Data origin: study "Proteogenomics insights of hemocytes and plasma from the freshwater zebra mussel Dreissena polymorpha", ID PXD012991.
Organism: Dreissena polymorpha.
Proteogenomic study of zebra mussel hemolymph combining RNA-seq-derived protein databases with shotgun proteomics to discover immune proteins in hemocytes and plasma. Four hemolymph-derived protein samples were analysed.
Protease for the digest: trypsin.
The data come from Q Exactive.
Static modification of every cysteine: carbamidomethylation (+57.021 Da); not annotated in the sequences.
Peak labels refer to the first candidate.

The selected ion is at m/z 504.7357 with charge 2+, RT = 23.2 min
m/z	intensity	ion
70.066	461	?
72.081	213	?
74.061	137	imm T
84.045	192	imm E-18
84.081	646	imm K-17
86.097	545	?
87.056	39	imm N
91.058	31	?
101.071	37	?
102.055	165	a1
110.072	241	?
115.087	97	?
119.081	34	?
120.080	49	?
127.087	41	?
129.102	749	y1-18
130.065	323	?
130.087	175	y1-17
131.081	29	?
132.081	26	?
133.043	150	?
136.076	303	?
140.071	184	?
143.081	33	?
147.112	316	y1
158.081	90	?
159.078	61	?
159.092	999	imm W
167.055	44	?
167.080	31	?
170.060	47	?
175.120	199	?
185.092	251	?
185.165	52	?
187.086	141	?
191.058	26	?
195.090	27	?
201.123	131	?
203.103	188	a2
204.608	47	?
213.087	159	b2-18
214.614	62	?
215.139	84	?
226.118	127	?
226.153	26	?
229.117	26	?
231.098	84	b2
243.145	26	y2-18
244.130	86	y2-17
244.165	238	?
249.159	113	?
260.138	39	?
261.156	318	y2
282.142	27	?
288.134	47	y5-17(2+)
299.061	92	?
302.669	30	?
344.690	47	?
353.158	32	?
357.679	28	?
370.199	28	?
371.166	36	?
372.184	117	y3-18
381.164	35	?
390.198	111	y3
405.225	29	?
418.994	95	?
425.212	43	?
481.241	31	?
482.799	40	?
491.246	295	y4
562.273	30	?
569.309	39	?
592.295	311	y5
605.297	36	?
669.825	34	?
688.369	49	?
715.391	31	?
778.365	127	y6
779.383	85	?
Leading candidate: ETWTTENK
Chance of being right: 0.99
Mods: none; Monoisotopic mass: 1007.4560 Da; Intensity explained: 49%; Protein: Voltage-dependent anion-selective channel protein 2 (DPMN_181893, A0A9D4DEK2); Protein positions: 72-79; Stretches of unproven order: E1-T2